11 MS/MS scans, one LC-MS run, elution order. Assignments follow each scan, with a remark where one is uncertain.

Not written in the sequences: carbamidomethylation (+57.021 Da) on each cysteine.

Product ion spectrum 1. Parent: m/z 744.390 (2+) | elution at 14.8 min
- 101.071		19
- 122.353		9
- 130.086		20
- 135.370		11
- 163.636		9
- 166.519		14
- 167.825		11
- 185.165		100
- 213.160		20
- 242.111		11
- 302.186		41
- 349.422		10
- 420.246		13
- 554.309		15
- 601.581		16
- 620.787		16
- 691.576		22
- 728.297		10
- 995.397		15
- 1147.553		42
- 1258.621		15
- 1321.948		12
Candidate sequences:
1. VIQSDTSSHLSSVK [about even, 60%]
Peaks accounted for:
y(4)	420.246
y(11)	1147.553
b(2) +VI	213.160
y(1)-NH3	130.086
a(2)	185.165
imm(Q)	101.071

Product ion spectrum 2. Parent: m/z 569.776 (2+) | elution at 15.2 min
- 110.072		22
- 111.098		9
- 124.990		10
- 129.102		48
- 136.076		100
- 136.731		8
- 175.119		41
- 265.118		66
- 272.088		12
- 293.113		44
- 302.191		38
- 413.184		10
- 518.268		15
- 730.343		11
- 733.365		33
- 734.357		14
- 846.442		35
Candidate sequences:
1. YELSQSGQAR [highly likely, 90%]
Chemical formula: C47H75N15O18
Peaks accounted for:
y(1) +R	175.119
y(5)	518.268
y(7) +SQ	733.365
y(8) +L	846.442
b(2) +YE	293.113
a(2)	265.118
imm(Y)	136.076

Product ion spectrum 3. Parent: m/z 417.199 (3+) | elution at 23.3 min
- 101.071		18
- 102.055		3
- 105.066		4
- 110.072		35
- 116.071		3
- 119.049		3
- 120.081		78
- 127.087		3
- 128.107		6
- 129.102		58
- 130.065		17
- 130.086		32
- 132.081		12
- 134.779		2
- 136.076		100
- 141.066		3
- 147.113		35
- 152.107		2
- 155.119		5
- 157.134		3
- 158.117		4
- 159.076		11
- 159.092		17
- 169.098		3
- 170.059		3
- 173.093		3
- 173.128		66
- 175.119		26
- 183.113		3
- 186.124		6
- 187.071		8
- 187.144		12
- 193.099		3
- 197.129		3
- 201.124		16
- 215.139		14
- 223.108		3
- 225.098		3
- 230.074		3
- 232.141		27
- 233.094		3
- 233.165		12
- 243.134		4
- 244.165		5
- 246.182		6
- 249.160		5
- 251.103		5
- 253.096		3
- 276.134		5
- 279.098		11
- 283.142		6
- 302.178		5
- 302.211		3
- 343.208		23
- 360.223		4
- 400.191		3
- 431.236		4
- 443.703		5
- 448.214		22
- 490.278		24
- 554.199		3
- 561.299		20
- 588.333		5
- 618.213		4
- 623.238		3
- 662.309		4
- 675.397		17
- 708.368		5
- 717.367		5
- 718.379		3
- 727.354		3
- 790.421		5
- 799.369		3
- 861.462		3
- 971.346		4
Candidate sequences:
1. TVYSHDDWVK [almost certain, 99%]
Chemical formula: C57H80N14O18
Peaks accounted for:
y(1) +K	147.113
y(2) +V	246.182
y(5) +DDW	662.309
y(6) +H	799.369
y(6)++	400.191
y(7)++ +S	443.703
b(2) +TV	201.124
y(1)-H2O	129.102
y(1)-NH3	130.086
b(2)-H2O	183.113
a(2)	173.128
int HDDW	554.199
imm(H)	110.072
imm(Y)	136.076
imm(W)	159.092

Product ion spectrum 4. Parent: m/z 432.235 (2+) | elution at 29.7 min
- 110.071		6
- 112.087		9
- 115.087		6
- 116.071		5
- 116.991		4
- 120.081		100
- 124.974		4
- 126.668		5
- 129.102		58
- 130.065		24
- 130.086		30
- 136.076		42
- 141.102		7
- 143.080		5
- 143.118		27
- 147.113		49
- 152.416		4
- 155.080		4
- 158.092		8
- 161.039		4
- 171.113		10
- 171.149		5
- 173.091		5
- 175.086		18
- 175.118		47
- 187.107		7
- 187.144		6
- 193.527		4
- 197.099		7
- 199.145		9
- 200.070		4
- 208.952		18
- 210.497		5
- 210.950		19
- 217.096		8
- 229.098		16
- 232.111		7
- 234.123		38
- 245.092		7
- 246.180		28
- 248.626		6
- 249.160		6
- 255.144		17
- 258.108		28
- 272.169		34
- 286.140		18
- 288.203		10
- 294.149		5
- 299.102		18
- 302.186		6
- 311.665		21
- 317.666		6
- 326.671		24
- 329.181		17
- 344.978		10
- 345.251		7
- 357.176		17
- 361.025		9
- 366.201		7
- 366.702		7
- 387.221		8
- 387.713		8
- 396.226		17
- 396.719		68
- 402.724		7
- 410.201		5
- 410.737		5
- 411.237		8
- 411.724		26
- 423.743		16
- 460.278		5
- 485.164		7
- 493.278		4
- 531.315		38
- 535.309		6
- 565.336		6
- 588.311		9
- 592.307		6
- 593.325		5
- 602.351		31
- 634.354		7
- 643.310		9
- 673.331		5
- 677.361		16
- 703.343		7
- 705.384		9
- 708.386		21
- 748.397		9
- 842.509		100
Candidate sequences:
1. NFAADVVK [almost certain, 99%]
Chemical formula: C39H62N10O12
Peaks accounted for:
y(1) +K	147.113
y(2) +V	246.180
y(3) +V	345.251
y(4) +D	460.278
y(5) +A	531.315
y(6) +A	602.351
y(1)-H2O	129.102
y(1)-NH3	130.086
y(7)-NH3++	366.702
b(2)-NH3	245.092
a(2)	234.123
int AAD	258.108
int ADV	286.140
int AADV	357.176
imm(F)	120.081

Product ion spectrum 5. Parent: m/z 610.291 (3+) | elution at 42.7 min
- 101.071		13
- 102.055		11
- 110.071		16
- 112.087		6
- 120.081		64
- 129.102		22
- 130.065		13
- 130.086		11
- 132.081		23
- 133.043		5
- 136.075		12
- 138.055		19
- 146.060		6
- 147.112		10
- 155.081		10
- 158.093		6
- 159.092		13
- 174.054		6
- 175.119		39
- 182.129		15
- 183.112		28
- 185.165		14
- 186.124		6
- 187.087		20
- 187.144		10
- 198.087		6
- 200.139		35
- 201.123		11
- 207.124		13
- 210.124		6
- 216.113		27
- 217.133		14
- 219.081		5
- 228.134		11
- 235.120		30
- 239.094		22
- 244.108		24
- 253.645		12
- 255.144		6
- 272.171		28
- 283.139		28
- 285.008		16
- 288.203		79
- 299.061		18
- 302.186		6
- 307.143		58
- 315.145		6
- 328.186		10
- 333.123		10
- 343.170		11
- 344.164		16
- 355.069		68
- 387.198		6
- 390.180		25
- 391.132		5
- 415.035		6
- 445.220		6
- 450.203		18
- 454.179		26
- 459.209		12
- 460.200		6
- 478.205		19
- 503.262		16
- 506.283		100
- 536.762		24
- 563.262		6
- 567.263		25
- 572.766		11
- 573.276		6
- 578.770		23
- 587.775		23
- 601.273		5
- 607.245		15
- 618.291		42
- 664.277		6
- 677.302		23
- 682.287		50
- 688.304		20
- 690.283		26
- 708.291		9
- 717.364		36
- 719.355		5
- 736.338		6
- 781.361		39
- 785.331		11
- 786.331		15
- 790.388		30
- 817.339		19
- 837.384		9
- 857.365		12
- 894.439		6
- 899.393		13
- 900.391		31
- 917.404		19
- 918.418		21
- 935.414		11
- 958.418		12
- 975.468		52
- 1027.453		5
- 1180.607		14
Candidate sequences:
1. QVPHGADETLVDLM(ox)CK [almost certain, 99%]
Chemical formula: C76H125N21O27S2
Peaks accounted for:
y(1) +K	147.112
y(2) +C	307.143
y(3) +M(ox)	454.179
y(4) +L	567.263
y(5) +D	682.287
y(6) +V	781.361
y(7) +L	894.439
b(2) +QV	228.134
b(9)	935.414
y(1)-H2O	129.102
y(1)-NH3	130.086
y(3)-CH4SO	390.180
y(3)-NH3++	219.081
y(4)-CH4SO	503.262
y(5)-CH4SO	618.291
y(5)-H2O	664.277
y(6)-CH4SO	717.364
b(2)-H2O	210.124
b(4)-NH3	445.220
b(6)-NH3	573.276
b(7)-NH3	688.304
b(7)-H2O++	344.164
b(8)-NH3	817.339
b(9)-H2O	917.404
b(9)-H2O++	459.209
a(1)	101.071
a(2)	200.139
int LVD	328.186
int PHGAD	478.205
int PHGADE	607.245
imm(E)	102.055
imm(H)	110.071
imm(C(cam))	133.043

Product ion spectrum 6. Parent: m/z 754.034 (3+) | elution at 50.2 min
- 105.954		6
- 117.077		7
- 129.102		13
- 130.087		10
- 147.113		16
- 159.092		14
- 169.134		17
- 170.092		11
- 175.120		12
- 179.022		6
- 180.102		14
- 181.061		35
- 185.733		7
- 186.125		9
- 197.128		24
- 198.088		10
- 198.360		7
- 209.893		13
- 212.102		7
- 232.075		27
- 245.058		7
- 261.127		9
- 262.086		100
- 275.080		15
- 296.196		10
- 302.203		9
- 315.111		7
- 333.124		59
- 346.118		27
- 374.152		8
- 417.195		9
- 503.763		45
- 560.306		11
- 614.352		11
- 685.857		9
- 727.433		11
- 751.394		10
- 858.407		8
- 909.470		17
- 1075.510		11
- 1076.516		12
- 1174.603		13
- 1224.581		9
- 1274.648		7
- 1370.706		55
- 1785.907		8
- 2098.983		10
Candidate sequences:
1. NM(ox)AIACNVPVVAGSHDAFATAK [highly likely, 90%]
Chemical formula: C96H154N28O31S2
Peaks accounted for:
y(1) +K	147.113
y(11)	1075.510
y(14) +PVV	1370.706
y(14)++	685.857
b(2) +NM(ox)	262.086
b(3) +A	333.124
y(1)-H2O	129.102
y(1)-NH3	130.087
b(2)-CH4SO	198.088
b(2)-NH3	245.058
b(3)-H2O	315.111
int VPV	296.196
int ACN	346.118
int CNV	374.152
y(11) M+1	1076.516

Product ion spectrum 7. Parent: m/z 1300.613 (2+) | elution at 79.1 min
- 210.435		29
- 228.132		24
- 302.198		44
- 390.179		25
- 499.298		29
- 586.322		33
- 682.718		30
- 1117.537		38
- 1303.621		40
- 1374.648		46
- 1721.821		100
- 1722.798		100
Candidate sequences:
1. LNAGFFNDPSYASVACAQTSPNIR [highly likely, 90%]
Chemical formula: C113H170N32O37S
Peaks accounted for:
y(4)	499.298
y(5) +S	586.322
y(10)	1117.537
y(12) +SV	1303.621
y(13) +A	1374.648
y(16) +PSY	1721.821
b(2) +LN	228.132

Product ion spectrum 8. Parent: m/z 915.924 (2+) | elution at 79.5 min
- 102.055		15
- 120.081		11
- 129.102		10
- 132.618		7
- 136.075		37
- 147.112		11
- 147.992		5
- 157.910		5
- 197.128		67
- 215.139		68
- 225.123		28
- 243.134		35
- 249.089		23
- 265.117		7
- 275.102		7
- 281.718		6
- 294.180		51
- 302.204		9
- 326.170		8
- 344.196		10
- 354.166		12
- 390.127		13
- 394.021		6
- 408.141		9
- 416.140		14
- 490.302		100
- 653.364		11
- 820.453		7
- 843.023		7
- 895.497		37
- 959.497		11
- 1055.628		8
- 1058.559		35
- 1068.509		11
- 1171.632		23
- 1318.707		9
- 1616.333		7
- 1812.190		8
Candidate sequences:
1. ELEYDIDDNAYPVFK [highly likely, 90%]
Chemical formula: C84H119N17O29
Peaks accounted for:
y(1) +K	147.112
y(2) +F	294.180
y(4) +PV	490.302
y(5) +Y	653.364
y(9)	1068.509
b(2) +EL	243.134
y(1)-H2O	129.102
b(2)-H2O	225.123
b(3)-H2O	354.166
a(1)	102.055
a(2)	215.139
int PV	197.128
int PVF	344.196
int EYD-H2O	390.127
int EYD	408.141
int DDNA	416.140
imm(F)	120.081
imm(Y)	136.075

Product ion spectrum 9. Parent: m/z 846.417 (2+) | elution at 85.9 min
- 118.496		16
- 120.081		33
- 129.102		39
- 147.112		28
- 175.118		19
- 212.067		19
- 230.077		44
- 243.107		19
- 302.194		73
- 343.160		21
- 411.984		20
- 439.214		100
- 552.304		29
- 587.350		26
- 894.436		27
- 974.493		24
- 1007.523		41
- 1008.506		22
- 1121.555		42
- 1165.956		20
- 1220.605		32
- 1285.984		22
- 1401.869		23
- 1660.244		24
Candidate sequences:
1. DNQNNVLDNLLYEK [highly likely, 90%]
Chemical formula: C72H114N20O27
Peaks accounted for:
y(1) +K	147.112
y(3) +YE	439.214
y(4) +L	552.304
y(7) +DNL	894.436
y(8) +L	1007.523
b(2) +DN	230.077
y(1)-H2O	129.102
b(2)-H2O	212.067
int LDN	343.160

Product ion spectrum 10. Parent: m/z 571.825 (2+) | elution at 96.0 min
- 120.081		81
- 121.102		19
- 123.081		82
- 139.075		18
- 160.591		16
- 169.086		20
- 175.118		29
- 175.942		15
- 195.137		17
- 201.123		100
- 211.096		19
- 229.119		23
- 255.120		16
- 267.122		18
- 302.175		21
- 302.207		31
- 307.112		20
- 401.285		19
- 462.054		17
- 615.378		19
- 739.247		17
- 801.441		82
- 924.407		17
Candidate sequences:
1. DLLGEVDILR [almost certain, 99%]
Chemical formula: C50H87N13O17
Peaks accounted for:
y(1) +R	175.118
y(3) +IL	401.285
y(5) +VD	615.378
y(7) +GE	801.441
b(2) +DL	229.119
a(2)	201.123

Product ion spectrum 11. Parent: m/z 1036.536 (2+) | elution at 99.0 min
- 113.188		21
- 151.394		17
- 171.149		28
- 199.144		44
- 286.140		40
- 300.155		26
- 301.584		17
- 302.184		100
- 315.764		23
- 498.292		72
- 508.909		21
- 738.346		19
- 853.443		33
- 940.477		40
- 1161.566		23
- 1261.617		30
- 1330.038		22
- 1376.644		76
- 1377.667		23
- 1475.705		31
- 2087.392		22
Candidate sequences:
1. VVVEGLVDTGYSPVYAFTR [highly likely, 90%]
Chemical formula: C96H146N22O29
Peaks accounted for:
y(7)	853.443
y(8) +S	940.477
y(11) +TGY	1261.617
y(12) +D	1376.644
y(13) +V	1475.705
y(13)++	738.346
b(2) +VV	199.144
a(2)	171.149
int VEG	286.140
int EGL	300.155

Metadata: Species of origin: Phaeodactylum tricornutum. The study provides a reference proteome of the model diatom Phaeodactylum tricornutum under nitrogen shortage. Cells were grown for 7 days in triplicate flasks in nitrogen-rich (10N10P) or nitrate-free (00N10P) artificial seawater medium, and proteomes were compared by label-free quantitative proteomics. Experimental condition: strain: Pt1 CCMP2561; material: cells; time: 7 days. Proteins were cut into peptides with trypsin. Mass spectrometer Q Exactive HF, fragmentation HCD.